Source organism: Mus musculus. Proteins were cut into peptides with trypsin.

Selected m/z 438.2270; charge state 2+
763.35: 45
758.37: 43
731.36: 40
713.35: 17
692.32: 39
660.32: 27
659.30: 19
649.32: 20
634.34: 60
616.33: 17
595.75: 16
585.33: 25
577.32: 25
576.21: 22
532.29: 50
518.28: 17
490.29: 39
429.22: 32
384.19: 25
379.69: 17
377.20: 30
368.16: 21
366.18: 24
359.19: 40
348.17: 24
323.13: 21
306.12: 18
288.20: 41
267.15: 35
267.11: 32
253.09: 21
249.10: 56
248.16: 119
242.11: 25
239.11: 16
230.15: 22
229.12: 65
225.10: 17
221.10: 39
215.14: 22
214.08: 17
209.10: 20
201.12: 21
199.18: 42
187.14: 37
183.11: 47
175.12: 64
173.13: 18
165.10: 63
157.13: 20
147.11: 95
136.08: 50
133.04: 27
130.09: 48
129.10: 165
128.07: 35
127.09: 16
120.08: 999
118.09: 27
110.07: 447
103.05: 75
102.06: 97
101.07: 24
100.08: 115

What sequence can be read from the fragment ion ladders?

Neutral mass 874.439 Da (precursor m/z 438.2270, 2+).

y series | from C-terminus | start H2O + H+ (19.018):
y1 147.11: +128.09 = K
y2 248.16: +101.05 = T
y3 377.20: +129.04 = E
y4 490.29: +113.09 = L/I
y5 577.32: +87.03 = S
y6 634.34: +57.02 = G
From the final y ion to the whole peptide (MH+): 241.11 = a gap of unknown composition

Reading the b ions from the N-terminus, with a proton (1.007) as the start:
b1 128.07: +127.06 = V with the terminal +27.99
b2 242.11: +114.04 = N

The matched sequence, (fo)-VNGSLETK, has a theoretical mass of 874.440 Da. The masses do not tell L from I, so that choice is not read from the ladders.

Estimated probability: 90%
Fragment ions:
a1: 100.08
Imm-E: 102.06
b1: 128.07
y1-H2O: 129.10
y1-NH3: 130.09
y1: 147.11
y2-H2O: 230.15
b2: 242.11
y2: 248.16
y3-H2O: 359.19
b4-H2O: 368.16
y3: 377.20
prec-H2O(2+): 429.22
y4: 490.29
y5: 577.32
y6-H2O: 616.33
y6: 634.34
y7-NH3: 731.36